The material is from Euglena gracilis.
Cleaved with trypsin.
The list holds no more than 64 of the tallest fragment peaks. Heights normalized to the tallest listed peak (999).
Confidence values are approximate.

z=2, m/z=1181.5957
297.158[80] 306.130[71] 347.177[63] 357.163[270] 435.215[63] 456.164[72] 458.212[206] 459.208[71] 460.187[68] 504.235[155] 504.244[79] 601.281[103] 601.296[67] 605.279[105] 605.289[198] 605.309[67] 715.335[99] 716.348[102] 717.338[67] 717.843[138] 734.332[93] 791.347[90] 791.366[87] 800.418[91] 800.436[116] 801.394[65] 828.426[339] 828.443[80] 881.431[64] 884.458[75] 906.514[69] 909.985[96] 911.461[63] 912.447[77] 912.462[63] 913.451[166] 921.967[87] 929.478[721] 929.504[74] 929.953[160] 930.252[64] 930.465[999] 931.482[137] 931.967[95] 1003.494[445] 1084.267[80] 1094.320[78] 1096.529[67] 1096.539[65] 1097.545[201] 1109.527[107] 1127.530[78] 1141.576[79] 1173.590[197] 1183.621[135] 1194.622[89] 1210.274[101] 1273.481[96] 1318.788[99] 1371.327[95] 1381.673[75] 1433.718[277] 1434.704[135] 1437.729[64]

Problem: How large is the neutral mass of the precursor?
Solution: With 1.00728 as the proton mass, (m/z − 1.00728) × 2 = 2361.177 Da.

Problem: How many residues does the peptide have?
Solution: Peptide length = 21 residues.

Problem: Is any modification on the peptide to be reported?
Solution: No modifications to list.

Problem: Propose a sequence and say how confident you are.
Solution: {"GLWFPNITPPAYLTGEFPADR": 0.99}

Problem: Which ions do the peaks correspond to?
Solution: int YLTG 435.215, b4 504.244, b5 601.296, y5 605.309, b6 715.335, y6-H2O 716.348, y13²⁺ 717.338, y6 734.332, y7 791.366, a7 800.436, b7 828.443, y16²⁺ 881.431, b8-H2O 911.461, b8-NH3 912.462, b8 929.478, y17²⁺ 929.953, y18²⁺ 1003.494, y19²⁺ 1096.539, b11 1194.622, y13 1433.718, y13 iso1 1434.704

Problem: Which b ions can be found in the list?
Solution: b4, b5, b6, b7, b8 and b11.

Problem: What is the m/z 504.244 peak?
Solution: Identity of m/z 504.244: b4 - the first 4 residues (GLWF), charge 1+.

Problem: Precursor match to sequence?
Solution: The mass error is -1.1 ppm, as the calculated m/z is 1181.5970.

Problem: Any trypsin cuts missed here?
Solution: Zero missed sites.